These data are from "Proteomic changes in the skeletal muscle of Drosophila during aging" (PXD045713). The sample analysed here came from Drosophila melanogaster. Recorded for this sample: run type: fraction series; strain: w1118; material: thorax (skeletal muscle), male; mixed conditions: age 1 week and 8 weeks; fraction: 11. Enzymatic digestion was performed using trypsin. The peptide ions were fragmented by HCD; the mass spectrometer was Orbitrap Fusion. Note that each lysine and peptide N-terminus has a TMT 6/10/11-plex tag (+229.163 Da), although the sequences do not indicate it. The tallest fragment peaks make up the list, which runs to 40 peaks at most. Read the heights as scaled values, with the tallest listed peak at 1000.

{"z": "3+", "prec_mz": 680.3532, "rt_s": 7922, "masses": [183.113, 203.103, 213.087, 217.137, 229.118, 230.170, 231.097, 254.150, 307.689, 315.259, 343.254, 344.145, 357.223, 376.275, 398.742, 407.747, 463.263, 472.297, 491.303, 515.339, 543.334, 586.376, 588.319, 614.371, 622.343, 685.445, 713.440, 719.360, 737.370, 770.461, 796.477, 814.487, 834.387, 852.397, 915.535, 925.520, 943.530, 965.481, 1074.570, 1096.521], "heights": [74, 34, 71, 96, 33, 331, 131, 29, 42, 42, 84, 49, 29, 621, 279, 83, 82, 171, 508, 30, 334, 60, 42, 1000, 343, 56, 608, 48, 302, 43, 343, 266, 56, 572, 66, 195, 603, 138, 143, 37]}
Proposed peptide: IEAAVTEMIDDMDK
Estimated probability: 99%
Monoisotopic mass: 2038.0368 Da | Precursor error: +0.5 ppm | Matched intensity: 90% | Species: Drosophila melanogaster | Precursor neutral mass: 2038.038 Da | Order not shown by the fragments: none
Fragment ions: b4 (614.371) | y1 (376.275) | b5 (713.440) | b7 (943.530) | y5 (852.397) | y2 (491.303) | b6-H2O (796.477) | y3 (622.343) | b3 (543.334) | whole tag (230.170) | y4 (737.370) | b6 (814.487) | b7-H2O (925.520) | b2 (472.297) | b8 (1074.570) | y6 (965.481) | internal TE (231.097) | b1 (343.254) | internal TE-H2O (213.087) | a7 (915.535) | a4 (586.376) | y5-H2O (834.387) | a5 (685.445) | internal IDD (344.145) | y4-H2O (719.360) | a1 (315.259) | y7 (1096.521) | internal TE-CO (203.103) | internal ID (229.118) | a3 (515.339)